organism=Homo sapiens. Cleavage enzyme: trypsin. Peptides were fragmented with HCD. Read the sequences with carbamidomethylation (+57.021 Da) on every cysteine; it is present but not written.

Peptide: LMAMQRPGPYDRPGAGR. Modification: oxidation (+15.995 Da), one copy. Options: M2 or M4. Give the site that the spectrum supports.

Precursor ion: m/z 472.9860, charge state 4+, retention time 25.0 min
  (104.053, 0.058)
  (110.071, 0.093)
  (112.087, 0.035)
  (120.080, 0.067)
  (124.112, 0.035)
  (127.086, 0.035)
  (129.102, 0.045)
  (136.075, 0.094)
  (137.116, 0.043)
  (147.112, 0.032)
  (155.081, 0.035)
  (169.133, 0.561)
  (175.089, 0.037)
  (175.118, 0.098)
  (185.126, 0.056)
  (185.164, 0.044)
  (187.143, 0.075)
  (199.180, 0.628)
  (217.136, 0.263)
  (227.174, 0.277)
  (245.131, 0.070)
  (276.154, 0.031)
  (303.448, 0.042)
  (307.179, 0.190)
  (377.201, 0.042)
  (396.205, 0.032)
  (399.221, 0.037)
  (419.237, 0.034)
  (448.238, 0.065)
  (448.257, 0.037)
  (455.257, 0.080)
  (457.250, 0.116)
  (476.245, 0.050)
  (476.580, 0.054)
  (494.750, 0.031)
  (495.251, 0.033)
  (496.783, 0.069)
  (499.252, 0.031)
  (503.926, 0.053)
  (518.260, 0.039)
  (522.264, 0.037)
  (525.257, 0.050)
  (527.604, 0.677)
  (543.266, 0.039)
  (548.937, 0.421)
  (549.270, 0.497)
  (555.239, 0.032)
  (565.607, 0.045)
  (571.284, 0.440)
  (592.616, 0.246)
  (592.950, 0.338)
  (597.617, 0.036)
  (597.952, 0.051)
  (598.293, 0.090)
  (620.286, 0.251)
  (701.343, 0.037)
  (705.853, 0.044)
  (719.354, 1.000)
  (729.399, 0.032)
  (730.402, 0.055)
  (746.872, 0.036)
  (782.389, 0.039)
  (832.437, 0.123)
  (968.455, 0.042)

Site: M4. Peptide: LMAM[Oxidation]QRPGPYDRPGAGR. It is M4, and not M2, that fits b2+ at 245.131, y14+++ at 525.257 and y15+++ at 548.937.

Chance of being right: 0.98
Annotation:
104.053 Imm-M
112.087 Imm-R-NH3
136.075 Imm-Y
175.118 y1+
217.136 a2+
245.131 b2+
307.179 y6++
457.250 y5+
476.245 y13+++
476.580 y13+++ M+1
494.750 y9++
495.251 y9++ M+1
525.257 y14+++
548.937 y15+++
549.270 y15+++ M+1
592.616 y16+++
592.950 y16+++ M+1